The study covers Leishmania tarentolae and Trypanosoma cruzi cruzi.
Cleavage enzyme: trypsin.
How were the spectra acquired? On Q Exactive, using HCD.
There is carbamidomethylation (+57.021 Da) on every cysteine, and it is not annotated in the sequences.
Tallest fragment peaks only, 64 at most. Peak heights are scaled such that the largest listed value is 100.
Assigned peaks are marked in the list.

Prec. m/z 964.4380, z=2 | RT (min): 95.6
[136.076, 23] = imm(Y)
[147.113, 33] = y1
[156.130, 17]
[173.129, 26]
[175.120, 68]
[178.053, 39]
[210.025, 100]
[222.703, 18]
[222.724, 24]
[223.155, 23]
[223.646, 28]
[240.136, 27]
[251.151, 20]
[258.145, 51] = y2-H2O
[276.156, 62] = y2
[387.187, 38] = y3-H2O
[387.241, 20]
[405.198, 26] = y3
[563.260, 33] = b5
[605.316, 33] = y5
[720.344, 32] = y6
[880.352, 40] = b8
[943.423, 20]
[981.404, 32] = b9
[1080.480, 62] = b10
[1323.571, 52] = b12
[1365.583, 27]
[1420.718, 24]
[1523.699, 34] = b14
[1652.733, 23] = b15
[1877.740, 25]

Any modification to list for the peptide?
None.

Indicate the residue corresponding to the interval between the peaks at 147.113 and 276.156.
The peaks are 129.043 apart, matching glutamate (E) with residue mass 129.043.

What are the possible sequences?
RGYADMADTVQDTVEEK
How sure: 99%
Next best: none

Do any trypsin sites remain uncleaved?
1 (after R1).